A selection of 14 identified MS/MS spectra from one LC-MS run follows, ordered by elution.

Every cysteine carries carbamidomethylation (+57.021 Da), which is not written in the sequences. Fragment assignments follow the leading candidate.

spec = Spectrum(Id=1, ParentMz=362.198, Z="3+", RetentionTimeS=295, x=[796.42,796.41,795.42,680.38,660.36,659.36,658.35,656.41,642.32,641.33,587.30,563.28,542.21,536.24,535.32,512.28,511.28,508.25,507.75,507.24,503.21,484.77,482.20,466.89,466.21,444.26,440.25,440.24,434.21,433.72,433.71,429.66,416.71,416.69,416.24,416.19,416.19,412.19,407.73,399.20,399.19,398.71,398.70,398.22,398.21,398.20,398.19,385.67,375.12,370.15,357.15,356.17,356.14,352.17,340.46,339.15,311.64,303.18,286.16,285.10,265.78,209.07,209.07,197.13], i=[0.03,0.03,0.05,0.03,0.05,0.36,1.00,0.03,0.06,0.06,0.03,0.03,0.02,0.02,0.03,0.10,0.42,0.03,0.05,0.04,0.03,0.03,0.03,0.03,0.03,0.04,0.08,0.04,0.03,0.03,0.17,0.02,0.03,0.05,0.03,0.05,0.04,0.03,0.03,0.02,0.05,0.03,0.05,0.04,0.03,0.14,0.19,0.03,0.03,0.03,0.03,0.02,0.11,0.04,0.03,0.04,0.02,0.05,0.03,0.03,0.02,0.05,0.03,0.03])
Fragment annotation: 303.18: y2 | 356.14: prec-H2O+++ | 398.19: y6++ | 433.71: y7++ | 440.25: y3 | 511.28: y4 | 512.28: y4 13C | 658.35: y5 | 659.36: y5 13C | 795.42: y6 | 796.41: y6 13C
Suggested sequence: AFAHFAHKR
Probability correct: 0.99
Mods: none | Elemental formula: C51H73N17O10 | Residues the ladder does not order: A1-F2, K8-R9

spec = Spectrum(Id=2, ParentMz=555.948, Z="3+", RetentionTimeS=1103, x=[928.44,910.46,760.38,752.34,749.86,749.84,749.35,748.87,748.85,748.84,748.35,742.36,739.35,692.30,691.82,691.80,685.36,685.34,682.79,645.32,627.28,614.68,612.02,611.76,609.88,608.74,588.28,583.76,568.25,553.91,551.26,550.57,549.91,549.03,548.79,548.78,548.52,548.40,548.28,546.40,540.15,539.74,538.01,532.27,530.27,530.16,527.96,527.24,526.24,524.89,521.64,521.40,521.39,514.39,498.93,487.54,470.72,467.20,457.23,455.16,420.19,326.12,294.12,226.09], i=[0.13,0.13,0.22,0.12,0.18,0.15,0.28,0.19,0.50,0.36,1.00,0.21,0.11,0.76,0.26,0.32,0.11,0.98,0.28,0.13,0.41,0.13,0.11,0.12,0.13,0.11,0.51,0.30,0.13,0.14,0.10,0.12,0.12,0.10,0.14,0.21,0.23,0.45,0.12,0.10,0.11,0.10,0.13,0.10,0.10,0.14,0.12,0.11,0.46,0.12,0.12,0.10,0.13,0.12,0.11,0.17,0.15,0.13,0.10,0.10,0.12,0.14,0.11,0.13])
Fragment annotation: 526.24: y5 | 527.24: y5 13C | 583.76: y11++ | 627.28: y6 | 691.80: y13++ or b14++ | 748.35: y14++ | 760.38: b15++ | 928.44: y9
Suggested sequence: GLLESHTGPFTGQGHK
Probability correct: 0.90
Mods: none | Elemental formula: C73H112N22O23 | Residues the ladder does not order: G1-L2, L3-S5, H6-T7, G8-F10, G12-H15

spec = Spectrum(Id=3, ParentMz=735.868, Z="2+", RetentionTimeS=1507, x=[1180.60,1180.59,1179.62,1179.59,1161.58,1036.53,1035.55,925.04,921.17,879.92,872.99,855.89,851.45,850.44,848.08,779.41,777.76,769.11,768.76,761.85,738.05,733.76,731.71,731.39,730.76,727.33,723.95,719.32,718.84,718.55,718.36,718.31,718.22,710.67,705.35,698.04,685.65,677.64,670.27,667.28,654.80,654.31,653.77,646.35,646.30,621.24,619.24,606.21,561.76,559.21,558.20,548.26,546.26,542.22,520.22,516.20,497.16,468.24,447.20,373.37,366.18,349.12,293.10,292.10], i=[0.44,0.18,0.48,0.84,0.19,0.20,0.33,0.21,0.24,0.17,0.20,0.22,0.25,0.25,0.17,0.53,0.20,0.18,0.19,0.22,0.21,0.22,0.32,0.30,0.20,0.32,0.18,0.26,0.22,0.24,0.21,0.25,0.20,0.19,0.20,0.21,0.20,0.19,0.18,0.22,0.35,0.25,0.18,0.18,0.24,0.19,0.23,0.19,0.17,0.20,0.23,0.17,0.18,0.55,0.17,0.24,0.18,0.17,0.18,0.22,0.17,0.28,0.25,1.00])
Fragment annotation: 292.10: b2 | 349.12: b3 | 561.76: y11++ | 621.24: b6 | 654.80: y13++ | 705.35: y6-NH3 | 727.33: prec-H2O++ | 731.39: b8-H2O | 779.41: y7 | 850.44: y8 | 1035.55: y10 | 1036.53: y10 13C | 1161.58: y12-H2O | 1179.59: y12
Suggested sequence: YQGSGQAGESLFVK
Probability correct: 0.90
Mods: none | Elemental formula: C65H99N17O22 | Residues the ladder does not order: G5-Q6, G8-K14

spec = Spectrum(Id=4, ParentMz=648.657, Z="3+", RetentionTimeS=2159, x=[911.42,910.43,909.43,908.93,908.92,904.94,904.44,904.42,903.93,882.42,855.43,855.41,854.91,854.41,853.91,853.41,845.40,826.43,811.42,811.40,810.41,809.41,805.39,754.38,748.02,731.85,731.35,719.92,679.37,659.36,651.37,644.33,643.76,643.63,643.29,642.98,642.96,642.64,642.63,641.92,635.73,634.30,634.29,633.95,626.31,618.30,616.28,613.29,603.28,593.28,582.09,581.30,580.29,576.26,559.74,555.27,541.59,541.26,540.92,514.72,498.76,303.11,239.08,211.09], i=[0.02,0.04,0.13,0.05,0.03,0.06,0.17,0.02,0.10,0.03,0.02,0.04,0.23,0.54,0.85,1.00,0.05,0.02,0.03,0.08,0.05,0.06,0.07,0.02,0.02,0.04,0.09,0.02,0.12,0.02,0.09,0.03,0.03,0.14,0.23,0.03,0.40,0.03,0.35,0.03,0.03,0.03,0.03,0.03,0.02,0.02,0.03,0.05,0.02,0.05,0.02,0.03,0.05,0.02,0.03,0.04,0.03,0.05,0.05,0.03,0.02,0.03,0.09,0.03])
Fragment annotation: 211.09: a2 | 239.08: b2 | 642.96: prec-H2O+++ | 731.35: y11++ or a6 | 809.41: y6 | 853.41: y13++ | 904.44: y14++
Suggested sequence: HTPFFEGYRPQFYVR
Probability correct: 0.99
Mods: none | Elemental formula: C94H126N24O22 | Residues the ladder does not order: P3-R9, P10-R15

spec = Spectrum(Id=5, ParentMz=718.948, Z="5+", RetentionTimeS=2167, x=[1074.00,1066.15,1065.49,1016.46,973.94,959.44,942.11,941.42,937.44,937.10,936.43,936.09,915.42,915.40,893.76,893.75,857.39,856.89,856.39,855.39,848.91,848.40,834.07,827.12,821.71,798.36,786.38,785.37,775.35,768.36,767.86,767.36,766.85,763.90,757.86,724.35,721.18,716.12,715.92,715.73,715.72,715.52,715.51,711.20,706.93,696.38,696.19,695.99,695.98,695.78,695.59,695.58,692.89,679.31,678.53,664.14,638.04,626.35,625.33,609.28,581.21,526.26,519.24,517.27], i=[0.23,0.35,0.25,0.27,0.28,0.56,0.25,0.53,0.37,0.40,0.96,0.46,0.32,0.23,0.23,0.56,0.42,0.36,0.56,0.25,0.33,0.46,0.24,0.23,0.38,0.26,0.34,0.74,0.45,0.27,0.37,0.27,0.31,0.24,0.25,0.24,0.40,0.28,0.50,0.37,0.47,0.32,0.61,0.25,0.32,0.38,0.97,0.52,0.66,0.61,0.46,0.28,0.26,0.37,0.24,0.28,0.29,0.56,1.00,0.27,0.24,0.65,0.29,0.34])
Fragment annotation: 526.26: y4 | 625.33: y5 | 715.51: prec-H2O^5 | 716.12: y17+++ | 767.36: y6-H2O or b14++ | 768.36: y6-NH3 | 785.37: y6 | 786.38: y6 13C | 915.42: b8 | 973.94: y15++ | 1016.46: b9 | 1074.00: y17++
Suggested sequence: SDEQERGITIKSTSISM(+15.99)YYRVSEECVEHLK
Probability correct: 0.90
Mods: oxidation on M17 | Elemental formula: C151H244N42O55S2 | Residues the ladder does not order: S1-I8, I10-T13, S14-I15, S16-E24, E27-K30

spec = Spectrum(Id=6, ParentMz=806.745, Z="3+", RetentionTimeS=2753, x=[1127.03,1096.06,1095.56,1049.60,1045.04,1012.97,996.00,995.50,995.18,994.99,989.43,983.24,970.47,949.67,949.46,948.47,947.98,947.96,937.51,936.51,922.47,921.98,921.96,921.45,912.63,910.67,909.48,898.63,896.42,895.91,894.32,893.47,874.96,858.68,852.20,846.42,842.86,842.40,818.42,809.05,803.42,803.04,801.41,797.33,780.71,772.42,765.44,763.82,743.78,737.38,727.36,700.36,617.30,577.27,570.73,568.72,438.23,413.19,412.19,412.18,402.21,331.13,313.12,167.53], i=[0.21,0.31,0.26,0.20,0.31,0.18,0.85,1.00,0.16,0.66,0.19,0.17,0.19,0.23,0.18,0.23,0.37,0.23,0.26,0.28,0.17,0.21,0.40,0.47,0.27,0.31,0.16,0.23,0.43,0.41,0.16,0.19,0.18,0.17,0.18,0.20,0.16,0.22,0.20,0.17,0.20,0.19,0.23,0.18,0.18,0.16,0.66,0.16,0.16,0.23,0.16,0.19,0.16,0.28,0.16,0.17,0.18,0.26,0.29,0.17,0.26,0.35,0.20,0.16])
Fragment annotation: 313.12: b4-H2O | 331.13: b4 | 402.21: a5 | 412.19: b5-H2O | 577.27: b6 | 765.44: y7 | 818.42: b16-H2O++ | 910.67: b18-H2O++ | 912.63: y17-H2O++ | 921.45: y17++ | 936.51: y9 | 995.50: y18++ | 1045.04: y19++ | 1049.60: y10 | 1095.56: y20++
Suggested sequence: TGATVFSEEGLNYLGNPSLIHAK
Probability correct: 0.90
Mods: none | Elemental formula: C108H168N28O35 | Residues the ladder does not order: T1-A3, S7-Y13, G15-N16, P17-K23

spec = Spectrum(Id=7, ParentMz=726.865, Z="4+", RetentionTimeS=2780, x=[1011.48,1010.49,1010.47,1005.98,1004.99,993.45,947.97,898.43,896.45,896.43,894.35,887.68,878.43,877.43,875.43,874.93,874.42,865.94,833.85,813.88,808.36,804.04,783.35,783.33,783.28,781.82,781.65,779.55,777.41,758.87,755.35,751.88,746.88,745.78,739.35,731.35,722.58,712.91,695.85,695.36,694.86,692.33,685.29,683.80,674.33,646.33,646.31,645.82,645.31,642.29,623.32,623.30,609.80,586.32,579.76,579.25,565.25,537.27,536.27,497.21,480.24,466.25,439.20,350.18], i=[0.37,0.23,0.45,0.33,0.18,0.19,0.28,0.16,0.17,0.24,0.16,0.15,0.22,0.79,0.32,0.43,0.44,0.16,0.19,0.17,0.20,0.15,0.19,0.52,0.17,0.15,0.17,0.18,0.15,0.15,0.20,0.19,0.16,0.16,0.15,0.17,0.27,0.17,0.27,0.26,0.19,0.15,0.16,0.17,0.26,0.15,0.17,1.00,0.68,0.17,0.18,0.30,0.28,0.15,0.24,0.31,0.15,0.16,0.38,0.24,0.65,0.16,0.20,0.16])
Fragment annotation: 350.18: b3 | 480.24: y4 | 536.27: b4 | 537.27: b4 13C | 579.25: b9++ | 623.30: b5 | 645.31: y11++ | 695.36: y12++ | 751.88: y13++ | 758.87: b13++ | 783.33: b6 | 808.36: b14++ | 874.42: y16++ | 877.43: y7 | 896.43: b7 | 947.97: y17++ or b17-H2O++ | 993.45: b8-NH3 | 1004.99: y18++ | 1010.47: b8
Suggested sequence: HVLWSCINFGTSNVALIDPYHPAHR
Probability correct: 0.99
Mods: only the fixed ones | Elemental formula: C132H194N38O35S | Residues the ladder does not order: H1-L3, G10-S12, A15-D18, P19-H21, P22-R25

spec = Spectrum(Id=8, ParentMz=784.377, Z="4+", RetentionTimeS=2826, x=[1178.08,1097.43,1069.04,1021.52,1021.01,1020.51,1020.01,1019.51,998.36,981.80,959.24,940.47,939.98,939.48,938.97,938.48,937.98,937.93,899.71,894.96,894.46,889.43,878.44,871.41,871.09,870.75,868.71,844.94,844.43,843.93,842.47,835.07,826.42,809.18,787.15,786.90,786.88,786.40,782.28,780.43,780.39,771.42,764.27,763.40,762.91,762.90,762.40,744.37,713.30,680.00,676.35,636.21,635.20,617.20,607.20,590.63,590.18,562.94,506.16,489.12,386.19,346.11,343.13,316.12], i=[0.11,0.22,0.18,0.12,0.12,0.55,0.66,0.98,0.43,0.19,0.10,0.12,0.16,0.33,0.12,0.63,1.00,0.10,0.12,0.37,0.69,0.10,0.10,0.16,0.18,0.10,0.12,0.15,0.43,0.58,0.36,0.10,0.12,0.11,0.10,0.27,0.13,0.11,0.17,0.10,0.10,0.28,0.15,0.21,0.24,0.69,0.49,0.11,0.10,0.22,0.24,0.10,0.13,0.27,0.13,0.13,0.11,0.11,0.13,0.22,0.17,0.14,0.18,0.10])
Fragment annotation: 386.19: y7++ | 489.12: b4-H2O | 607.20: a5 | 617.20: b5-H2O | 635.20: b5 | 676.35: y12++ | 762.90: y14++ | 771.42: y7 | 782.28: b6 | 842.47: y8 | 843.93: y15++ | 894.46: y16++ | 937.98: y17++ | 998.36: b8 | 1019.51: y18++ | 1069.04: y19++ | 1097.43: b9
Suggested sequence: EFDDQFTDVYSTYTAYAFKAPGRSNLK
Probability correct: 0.99
Mods: none | Elemental formula: C143H204N34O46 | Residues the ladder does not order: E1-Q5, T7-D8, T14-A15, Y16-K19, P21-K27

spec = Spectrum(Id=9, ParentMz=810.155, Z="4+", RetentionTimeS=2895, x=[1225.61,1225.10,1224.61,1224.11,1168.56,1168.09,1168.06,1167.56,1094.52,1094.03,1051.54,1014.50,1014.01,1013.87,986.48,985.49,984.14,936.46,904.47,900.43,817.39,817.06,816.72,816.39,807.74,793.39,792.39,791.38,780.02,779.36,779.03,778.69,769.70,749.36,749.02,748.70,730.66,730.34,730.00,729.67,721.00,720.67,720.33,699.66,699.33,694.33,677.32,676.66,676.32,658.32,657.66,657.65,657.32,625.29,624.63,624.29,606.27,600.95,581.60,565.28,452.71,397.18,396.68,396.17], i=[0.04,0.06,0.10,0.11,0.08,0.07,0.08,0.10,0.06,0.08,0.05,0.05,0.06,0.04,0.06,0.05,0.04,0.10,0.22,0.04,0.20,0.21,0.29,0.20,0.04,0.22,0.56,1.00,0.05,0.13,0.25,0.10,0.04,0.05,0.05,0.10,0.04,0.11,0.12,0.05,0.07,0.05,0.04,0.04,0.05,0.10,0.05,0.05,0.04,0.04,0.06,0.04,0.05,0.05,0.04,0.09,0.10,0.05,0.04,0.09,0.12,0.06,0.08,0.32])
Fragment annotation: 396.17: y6++ | 452.71: y7++ | 565.28: y4 | 606.27: y9++ | 677.32: y5-NH3 | 694.33: y5 | 730.00: b19+++ | 748.70: y13++ | 779.03: b20+++ | 791.38: y6 | 792.39: y6 13C | 816.72: b21+++ | 900.43: b15++ | 904.47: y7 | 936.46: b16++ | 985.49: b17++ | 1014.01: b18++ | 1094.03: b19++ | 1167.56: b20++ | 1224.11: b21++
Suggested sequence: YREAELIHGRWAM(+15.99)LGAVGCFLPEYLNR
Probability correct: 0.90
Mods: oxidation on M13 | Elemental formula: C146H221N41O39S2 | Residues the ladder does not order: Y1-L14, Y24-R27

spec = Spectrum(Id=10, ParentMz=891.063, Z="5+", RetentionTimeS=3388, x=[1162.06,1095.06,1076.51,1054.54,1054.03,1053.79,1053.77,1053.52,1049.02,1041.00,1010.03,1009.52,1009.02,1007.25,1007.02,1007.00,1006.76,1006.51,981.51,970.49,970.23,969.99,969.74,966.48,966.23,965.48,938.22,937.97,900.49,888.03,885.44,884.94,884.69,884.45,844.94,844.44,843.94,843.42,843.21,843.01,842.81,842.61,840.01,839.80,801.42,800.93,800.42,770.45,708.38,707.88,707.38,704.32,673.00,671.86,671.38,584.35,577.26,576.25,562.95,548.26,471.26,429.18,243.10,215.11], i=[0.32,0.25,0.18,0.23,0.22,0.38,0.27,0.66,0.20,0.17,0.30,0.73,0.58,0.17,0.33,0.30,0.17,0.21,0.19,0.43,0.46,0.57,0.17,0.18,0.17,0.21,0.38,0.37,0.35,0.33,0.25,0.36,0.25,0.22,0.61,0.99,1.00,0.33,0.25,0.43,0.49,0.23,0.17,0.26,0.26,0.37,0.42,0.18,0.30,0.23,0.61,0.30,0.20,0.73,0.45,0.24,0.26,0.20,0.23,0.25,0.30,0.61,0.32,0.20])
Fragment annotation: 215.11: a2 or b3++ | 243.10: b2 | 429.18: b3 | 471.26: y4 | 548.26: a4 | 576.25: b4 | 584.35: y5 | 671.38: y6 | 704.32: b5 | 770.45: y7 | 800.42: y14++ or b6-H2O | 843.94: y15++ | 900.49: y16++ or b7-NH3 | 1009.02: y18++ | 1076.51: b18++ | 1162.06: b20++
Suggested sequence: LEWFQNVESM(+15.99)LNHHLSGLLGLGCLSWAGHQIHVSLPINK
Probability correct: 0.90
Mods: oxidation on M10 | Elemental formula: C201H308N56O55S2 | Residues the ladder does not order: L1-E2, N6-L18, L19-G20, G22-L24, S25-H32, P36-K39

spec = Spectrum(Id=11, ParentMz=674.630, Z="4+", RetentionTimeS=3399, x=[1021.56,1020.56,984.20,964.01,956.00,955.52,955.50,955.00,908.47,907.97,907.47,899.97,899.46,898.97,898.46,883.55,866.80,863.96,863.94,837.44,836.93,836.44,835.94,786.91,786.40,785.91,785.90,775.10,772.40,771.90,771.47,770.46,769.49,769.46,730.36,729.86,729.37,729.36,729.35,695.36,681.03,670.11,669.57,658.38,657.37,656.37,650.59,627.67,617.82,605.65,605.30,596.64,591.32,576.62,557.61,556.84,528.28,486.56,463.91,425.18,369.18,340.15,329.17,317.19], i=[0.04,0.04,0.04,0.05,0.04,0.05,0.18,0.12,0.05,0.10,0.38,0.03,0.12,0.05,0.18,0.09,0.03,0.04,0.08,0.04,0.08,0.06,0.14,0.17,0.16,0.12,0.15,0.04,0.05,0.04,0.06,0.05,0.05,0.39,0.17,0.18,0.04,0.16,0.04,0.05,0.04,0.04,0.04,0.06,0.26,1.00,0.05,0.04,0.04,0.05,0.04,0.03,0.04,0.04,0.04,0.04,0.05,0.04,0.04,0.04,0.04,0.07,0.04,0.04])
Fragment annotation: 317.19: y3 | 656.37: y6 | 657.37: y6 13C | 729.86: b13++ | 769.46: y7 | 786.40: b14++ | 835.94: b15++ | 863.94: b16++ | 898.46: b17-H2O++ or a8 | 907.47: b17++
Suggested sequence: VSEVFHARLSM(+15.99)LAIVGSILPELLGK
Probability correct: 0.98
Mods: oxidation on M11 | Elemental formula: C123H207N31O34S | Residues the ladder does not order: V1-A13, P20-L22, L23-K25

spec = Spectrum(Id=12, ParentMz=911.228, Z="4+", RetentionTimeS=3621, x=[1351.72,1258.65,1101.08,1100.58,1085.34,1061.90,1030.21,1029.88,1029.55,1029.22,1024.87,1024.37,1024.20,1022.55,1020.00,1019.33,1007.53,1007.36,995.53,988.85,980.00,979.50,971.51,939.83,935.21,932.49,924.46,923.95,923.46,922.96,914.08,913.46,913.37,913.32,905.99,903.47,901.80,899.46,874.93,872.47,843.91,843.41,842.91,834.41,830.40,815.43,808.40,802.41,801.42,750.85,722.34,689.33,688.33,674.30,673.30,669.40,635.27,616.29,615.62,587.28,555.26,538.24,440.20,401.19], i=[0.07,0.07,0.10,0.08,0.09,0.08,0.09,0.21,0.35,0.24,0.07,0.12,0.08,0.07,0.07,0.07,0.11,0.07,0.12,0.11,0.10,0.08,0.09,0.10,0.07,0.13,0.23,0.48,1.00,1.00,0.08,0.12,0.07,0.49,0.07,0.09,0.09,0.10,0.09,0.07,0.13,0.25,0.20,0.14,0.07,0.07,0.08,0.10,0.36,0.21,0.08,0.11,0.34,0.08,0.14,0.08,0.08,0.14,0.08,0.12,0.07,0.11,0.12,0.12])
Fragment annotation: 538.24: y4 | 669.40: y5 | 722.34: b13++ | 750.85: b14++ | 830.40: b7 | 843.41: b16++ | 899.46: b17++ or a8 | 903.47: y7 | 905.99: y25+++ | 922.96: y16++ | 980.00: y17++ | 1100.58: y20++
Suggested sequence: QGLDM(+15.99)LRPVGTCVGIALPPGEFSVDLFSMILHR
Probability correct: 0.99
Mods: oxidation on M5 | Elemental formula: C162H261N43O46S3 | Residues the ladder does not order: Q1-R7, V9-V13, I15-A16, P18-L26, F27-S28, I30-R33

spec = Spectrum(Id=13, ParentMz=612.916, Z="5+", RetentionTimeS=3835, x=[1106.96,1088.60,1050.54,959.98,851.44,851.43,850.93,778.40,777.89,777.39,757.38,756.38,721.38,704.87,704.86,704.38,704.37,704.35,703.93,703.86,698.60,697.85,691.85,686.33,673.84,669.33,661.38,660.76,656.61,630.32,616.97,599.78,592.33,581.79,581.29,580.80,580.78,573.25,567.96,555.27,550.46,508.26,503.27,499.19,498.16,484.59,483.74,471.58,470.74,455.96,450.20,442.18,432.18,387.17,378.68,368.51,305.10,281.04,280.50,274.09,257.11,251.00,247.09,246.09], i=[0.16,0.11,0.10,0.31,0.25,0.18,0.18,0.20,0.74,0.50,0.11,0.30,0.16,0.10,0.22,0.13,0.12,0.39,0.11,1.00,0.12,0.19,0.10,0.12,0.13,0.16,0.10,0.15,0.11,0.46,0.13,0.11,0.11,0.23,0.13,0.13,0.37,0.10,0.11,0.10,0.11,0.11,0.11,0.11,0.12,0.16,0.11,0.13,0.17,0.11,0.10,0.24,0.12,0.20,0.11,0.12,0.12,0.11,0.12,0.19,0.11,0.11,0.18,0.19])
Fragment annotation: 246.09: y2 | 274.09: b2 | 387.17: b3 | 442.18: y4-NH3 | 580.78: y10++ | 630.32: y11++ | 703.86: y12++ | 777.89: y13++ | 850.93: y14++ | 959.98: y16++
Suggested sequence: SWLATSHFVLAFFFFVGHLWHAGRAR
Probability correct: 0.90
Mods: none | Elemental formula: C151H206N40O30 | Residues the ladder does not order: S1-W2, A4-L10, A11-F12, G17-R24, A25-R26

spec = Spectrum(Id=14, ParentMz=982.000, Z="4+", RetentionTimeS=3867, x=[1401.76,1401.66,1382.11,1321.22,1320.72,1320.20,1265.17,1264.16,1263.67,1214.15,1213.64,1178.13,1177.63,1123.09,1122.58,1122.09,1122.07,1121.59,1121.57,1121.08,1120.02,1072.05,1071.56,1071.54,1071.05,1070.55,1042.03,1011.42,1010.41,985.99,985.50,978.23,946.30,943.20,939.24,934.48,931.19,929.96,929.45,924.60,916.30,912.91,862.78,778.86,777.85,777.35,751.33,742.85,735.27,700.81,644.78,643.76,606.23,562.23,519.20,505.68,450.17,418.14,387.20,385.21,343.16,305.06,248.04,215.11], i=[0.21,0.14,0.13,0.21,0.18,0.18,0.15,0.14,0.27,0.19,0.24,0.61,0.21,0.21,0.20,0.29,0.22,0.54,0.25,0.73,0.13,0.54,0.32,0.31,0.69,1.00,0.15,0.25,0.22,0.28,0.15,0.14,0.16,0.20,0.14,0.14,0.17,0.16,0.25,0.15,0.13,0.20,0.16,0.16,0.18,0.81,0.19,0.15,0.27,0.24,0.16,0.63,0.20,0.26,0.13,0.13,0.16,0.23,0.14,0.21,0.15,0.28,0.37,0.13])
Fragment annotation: 248.04: b2 | 305.06: b3 | 418.14: b4 | 519.20: b5 | 606.23: b6 | 643.76: b11++ | 735.27: b7 | 912.91: b17-H2O++ | 985.50: y16++ | 1010.41: b9 | 1042.03: y17++ | 1070.55: y18++ | 1121.08: y19++ | 1177.63: y20++ | 1213.64: y21++ | 1263.67: y22++ | 1320.20: y23++ | 1401.76: y24++
Suggested sequence: SCGITSEFQLYITALTGLIFSAVLFFAGWFHYHK
Probability correct: 0.99
Mods: only the fixed ones | Elemental formula: C190H270N42O47S | Residues the ladder does not order: S1-C2, F8-Q9, I19-K34

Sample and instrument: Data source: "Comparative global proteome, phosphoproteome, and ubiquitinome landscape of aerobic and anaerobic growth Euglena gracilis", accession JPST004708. Sample: Euglena gracilis. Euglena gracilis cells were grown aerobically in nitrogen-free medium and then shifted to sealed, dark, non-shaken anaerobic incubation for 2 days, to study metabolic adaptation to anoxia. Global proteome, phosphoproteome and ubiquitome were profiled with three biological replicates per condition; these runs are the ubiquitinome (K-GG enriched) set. Experimental condition: strain: NIES-48; material: cells; treatment: aerobic; medium: nitrogen-free modified Cramer-Myers medium pH 3.5; extract: K-epsilon-GG ubiquitin remnant peptide enrichment; method: timsTOF HT, 60 min gradient, DDA. The digestion used trypsin. Expect fragment mass errors of up to 0.5 m/z.